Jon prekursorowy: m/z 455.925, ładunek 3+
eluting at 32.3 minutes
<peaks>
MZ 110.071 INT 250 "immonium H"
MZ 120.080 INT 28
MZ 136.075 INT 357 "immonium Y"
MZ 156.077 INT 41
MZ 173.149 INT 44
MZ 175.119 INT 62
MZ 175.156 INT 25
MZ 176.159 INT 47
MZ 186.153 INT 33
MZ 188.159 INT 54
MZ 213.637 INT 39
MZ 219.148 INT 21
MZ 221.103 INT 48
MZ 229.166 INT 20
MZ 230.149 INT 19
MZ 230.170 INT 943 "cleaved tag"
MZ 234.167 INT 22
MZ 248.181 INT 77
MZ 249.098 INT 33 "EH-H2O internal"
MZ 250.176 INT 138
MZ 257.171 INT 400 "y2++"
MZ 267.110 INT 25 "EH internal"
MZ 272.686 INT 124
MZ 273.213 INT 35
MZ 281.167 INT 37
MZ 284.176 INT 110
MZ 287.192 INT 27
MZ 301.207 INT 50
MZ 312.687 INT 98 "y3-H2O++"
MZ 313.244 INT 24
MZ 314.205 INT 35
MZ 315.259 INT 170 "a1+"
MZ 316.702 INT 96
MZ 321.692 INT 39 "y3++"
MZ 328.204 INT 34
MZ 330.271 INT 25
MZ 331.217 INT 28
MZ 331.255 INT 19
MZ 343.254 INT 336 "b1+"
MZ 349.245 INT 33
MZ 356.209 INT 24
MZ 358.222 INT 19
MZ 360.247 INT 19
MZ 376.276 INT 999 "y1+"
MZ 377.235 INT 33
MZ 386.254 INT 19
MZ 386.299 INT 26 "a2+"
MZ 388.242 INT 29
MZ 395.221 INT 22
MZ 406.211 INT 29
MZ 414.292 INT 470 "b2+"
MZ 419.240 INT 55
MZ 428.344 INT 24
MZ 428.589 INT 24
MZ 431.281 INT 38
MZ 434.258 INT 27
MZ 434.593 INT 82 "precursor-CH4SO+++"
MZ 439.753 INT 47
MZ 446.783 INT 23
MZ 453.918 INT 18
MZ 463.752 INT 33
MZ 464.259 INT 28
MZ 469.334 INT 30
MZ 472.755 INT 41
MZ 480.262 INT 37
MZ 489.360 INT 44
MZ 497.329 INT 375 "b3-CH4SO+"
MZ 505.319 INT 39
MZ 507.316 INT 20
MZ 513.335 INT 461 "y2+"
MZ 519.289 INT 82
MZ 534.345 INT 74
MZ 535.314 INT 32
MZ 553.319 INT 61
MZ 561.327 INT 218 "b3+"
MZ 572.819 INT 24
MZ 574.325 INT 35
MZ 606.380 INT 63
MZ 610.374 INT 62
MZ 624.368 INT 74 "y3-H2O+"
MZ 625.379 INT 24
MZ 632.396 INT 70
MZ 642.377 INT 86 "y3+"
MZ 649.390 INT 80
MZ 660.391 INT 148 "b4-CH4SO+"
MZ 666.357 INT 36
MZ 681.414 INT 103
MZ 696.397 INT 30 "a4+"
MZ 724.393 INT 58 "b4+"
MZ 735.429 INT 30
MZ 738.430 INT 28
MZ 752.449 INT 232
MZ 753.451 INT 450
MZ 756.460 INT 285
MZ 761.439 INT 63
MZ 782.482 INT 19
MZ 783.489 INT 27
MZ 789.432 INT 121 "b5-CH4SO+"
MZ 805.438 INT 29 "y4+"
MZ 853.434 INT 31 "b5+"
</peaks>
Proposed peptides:
* [TMT6plex]-IAM[Oxidation]YEHK[TMT6plex]: 99%
Molecular formula: C56[13C]8H102N12[15N]2O16S
Theoretical neutral mass: 1364.7528 Da
Share of listed intensity explained: 59%
Cleavages seen: 6 of 6
Protein match: Glucose-6-phosphate isomerase (Gpi, P06745)
Location: 491-497
Species: Mus musculus
Measured neutral mass: 1364.753 Da
Residues the ladder does not order: none

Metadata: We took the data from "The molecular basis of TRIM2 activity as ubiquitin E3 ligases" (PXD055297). Species listed for the study: Homo sapiens and Mus musculus. Sample details: method: TMT isobaric labelling, high pH reversed-phase fractionation, nanoLC-MS/MS DDA; fraction: fraction 3. Peptides were generated by digestion with trypsin. Ion dissociation was performed by HCD.